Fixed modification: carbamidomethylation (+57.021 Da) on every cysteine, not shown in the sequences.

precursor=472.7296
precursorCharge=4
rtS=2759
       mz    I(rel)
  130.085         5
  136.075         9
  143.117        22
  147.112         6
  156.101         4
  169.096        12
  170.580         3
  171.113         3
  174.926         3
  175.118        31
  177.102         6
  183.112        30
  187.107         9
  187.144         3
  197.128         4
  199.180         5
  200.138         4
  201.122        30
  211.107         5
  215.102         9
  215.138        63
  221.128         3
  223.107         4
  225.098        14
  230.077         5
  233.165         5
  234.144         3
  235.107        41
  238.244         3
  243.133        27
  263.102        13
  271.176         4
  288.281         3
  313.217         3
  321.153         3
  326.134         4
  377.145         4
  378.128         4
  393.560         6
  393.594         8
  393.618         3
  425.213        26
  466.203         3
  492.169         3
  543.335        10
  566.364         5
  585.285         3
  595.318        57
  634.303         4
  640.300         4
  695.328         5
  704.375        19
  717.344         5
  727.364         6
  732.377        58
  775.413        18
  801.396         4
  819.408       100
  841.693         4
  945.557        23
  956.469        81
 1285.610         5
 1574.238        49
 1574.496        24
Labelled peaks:
- y1, 175.118
- y3, 425.213
- y5, 595.318
- y6, 732.377
- y7, 819.408
- y8, 956.469
- b2, 243.133
- y2-NH3, 321.153
- y7-H2O, 801.396
- a2, 215.138
- int. GI-CO, 143.117
- int. GI, 171.113
- int. IS-H2O, 183.112
- int. VD-CO, 187.107
- int. IS, 201.122
- int. VD, 215.102
- int. HS, 225.098
- int. DN, 230.077
- int. DF-CO, 235.107
- int. DF, 263.102
- int. FDN, 377.145
- int. DFD, 378.128
- int. DNVH, 466.203
- int. DFDN, 492.169
- Y immonium, 136.075
Proposed peptide: LEVDFDNVHSHGISYR 99%
Modified residues: none
Monoisotopic mass: 1886.8911 Da
Mass error: -1.0 ppm
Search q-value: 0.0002
Source protein: Ig domain-containing protein (C4Q5U5)
Measured neutral mass: 1886.889 Da
Residues whose order the peaks leave open: L1-E2, V3-V8, G12-I13, S14-Y15

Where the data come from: The sample originates from Schistosoma mansoni. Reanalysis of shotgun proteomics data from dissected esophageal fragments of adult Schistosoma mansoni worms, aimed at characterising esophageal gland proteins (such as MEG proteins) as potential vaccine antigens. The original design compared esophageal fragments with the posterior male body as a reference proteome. The sample: material: esophageal fragment of adult worm; time: adult, 45 days after mouse infection. Digest: trypsin. Mass spectrometer: Q Exactive HF.